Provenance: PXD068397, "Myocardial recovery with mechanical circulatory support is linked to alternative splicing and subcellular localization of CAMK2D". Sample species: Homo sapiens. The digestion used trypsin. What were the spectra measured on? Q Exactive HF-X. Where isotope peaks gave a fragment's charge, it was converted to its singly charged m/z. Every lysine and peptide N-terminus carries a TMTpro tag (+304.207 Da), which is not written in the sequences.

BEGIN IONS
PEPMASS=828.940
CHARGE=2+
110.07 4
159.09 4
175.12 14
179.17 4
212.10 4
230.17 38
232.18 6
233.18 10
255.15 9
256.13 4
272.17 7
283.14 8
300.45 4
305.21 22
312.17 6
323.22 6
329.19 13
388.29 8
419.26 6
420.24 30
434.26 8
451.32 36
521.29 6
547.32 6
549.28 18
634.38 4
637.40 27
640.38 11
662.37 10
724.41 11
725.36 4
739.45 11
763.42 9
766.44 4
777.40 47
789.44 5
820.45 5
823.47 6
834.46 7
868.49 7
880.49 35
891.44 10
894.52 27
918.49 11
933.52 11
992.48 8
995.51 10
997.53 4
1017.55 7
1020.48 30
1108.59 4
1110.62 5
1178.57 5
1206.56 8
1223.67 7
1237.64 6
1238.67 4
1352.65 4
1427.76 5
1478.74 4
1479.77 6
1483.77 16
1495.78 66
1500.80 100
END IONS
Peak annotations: y1 (451.32), y2 (637.40), y3 (766.44), y4 (823.47), y5 (880.49), y6 (995.51), y7 (1108.59), y8 (1237.64), b1 (420.24), b2 (549.28), b3 (662.37), b4 (777.40), b6 (891.44), b7 (1020.48), b8 (1206.56), a2 (521.29), a3 (634.38), a7 (992.48), a8 (1178.57), immonium W (159.09), whole tag (305.21)
Best hit: DELDGGEWK (very high)
PTMs: only the fixed ones; Backbone bonds with an ion: 8 of 8; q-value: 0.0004; Organism: Homo sapiens; Precursor neutral mass: 1655.865 Da; Residues whose order the peaks leave open: none